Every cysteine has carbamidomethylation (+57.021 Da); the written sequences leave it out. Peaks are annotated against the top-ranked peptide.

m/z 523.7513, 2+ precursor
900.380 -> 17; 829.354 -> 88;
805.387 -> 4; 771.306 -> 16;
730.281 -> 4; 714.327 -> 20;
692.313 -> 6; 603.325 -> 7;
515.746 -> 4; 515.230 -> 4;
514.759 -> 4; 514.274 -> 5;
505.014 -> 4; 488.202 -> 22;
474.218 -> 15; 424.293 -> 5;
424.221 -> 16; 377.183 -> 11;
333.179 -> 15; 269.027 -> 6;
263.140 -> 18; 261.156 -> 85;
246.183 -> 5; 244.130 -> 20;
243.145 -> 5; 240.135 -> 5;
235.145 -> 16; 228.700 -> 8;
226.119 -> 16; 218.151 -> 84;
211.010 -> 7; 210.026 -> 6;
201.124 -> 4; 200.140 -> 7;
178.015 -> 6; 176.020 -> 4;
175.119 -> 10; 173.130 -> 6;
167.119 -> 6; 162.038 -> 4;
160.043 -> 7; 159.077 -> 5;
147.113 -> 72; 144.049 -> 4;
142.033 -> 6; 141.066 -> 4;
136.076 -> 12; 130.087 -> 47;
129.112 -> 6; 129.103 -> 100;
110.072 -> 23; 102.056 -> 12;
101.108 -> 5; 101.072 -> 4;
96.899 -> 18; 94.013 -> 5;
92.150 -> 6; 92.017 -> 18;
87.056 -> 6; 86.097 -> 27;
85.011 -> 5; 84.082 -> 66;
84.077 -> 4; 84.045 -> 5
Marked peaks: {"129.10": "y1-H2O", "829.35": "b7", "218.15": "y2", "147.11": "y1", "84.08": "immonium K-NH3", "130.09": "y1-NH3", "714.33": "b6", "226.12": "b4-NH3²⁺", "333.18": "y3", "474.22": "y8²⁺", "200.14": "y2-H2O", "101.11": "immonium K", "201.12": "y2-NH3", "730.28": "int PRDMDD"}
Matches:
1. VPRDMDDAK (prob. 0.95)
PTMs: none
Formula: C42H71N13O16S
Calculated mass: 1045.4862 Da
Mass error: +1.7 ppm
Intensity explained: 51%
Backbone bonds with an ion: 4 of 8
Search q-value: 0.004
From protein: Transmembrane protein 41B (Tmem41b, Q8K1A5)
Protein positions: 88-96
Species: Mus musculus
Observed mass: 1045.488 Da
Order not shown by the fragments: P2-D6

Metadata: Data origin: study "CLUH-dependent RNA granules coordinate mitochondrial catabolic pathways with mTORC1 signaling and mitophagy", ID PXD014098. Taxonomy: Mus musculus. Sample conditions: material: primary hepatocytes; genotype: liver-specific Cluh knockout. Digestion of the proteins employed trypsin. Acquisition: HCD on Q Exactive.